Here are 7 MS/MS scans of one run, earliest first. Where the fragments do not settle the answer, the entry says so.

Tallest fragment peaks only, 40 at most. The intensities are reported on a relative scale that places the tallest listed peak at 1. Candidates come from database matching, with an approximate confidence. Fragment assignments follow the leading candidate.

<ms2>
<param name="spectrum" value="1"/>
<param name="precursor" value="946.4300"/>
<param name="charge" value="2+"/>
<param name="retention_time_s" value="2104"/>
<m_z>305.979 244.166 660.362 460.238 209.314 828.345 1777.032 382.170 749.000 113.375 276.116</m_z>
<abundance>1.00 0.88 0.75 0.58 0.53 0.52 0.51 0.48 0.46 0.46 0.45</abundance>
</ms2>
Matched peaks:
- y2, 244.166
- y4, 460.238
- y6, 660.362
Likeliest peptide: ANDEANQSDTSVSLSEPK
Reliability: 0.60

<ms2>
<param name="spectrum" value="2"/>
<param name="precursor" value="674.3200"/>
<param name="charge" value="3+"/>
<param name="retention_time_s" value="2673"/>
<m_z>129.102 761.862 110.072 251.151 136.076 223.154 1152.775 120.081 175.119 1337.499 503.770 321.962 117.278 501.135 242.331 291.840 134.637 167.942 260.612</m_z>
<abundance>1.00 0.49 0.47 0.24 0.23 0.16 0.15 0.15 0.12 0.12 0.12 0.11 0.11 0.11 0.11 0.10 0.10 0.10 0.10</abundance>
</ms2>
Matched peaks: -
Likeliest peptide: unidentified

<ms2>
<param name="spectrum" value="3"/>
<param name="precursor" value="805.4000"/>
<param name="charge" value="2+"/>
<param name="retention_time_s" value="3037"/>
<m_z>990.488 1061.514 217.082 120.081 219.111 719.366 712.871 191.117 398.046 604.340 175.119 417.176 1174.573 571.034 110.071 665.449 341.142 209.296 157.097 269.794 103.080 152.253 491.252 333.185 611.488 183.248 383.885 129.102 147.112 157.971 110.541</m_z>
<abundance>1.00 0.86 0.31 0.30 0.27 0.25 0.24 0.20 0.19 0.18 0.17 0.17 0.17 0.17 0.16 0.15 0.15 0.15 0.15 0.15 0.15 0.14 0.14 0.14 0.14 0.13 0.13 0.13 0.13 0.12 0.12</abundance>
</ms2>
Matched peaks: -
Likeliest peptide: unidentified

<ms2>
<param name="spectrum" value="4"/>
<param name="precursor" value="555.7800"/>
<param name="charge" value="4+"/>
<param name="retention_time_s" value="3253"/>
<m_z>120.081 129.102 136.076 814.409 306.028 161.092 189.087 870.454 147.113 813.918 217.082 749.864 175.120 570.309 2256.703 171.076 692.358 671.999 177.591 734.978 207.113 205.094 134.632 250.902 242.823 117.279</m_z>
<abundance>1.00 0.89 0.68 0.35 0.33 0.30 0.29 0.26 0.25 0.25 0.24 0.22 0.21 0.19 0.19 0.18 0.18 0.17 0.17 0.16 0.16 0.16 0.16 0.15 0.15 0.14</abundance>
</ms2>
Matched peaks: -
Likeliest peptide: unassigned

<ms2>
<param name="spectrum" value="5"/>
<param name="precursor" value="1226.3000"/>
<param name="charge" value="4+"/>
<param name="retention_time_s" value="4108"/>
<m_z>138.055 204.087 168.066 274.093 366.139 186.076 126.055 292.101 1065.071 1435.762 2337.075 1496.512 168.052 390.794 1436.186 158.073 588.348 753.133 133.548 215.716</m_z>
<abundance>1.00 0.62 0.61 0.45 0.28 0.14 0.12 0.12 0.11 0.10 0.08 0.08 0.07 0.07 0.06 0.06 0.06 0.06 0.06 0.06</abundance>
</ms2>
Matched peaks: -
Likeliest peptide: not identified

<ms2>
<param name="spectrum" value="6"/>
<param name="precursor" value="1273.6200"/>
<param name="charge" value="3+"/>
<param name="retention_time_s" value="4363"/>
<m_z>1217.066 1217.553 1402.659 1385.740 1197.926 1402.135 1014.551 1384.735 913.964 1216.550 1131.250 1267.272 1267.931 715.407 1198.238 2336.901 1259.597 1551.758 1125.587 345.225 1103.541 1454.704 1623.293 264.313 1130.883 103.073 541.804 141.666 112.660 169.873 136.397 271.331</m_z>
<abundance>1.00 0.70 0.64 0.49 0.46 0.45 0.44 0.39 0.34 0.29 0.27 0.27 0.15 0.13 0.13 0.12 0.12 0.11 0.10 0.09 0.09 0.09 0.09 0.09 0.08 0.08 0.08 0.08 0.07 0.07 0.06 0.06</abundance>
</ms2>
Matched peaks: -
Likeliest peptide: not identified

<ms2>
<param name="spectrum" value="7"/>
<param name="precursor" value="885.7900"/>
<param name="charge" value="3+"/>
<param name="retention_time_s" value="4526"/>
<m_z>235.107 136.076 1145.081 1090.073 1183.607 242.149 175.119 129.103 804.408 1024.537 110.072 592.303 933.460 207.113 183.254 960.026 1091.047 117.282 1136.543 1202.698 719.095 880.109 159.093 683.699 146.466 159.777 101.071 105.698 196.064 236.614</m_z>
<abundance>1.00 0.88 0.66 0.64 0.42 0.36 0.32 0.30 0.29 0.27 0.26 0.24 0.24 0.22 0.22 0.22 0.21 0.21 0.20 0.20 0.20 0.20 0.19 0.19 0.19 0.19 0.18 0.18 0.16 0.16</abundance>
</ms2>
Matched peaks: -
Likeliest peptide: unidentified

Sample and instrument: The analysed material came from Homo sapiens. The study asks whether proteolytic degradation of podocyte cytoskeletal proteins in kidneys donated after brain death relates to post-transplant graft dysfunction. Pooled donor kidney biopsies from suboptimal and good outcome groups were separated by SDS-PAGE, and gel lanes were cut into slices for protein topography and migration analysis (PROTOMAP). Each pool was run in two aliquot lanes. Recorded for this sample: run type: fraction series; material: kidney cortex biopsy, pooled; fraction: gel slice 14. The protease used was trypsin. Measured on Q Exactive HF.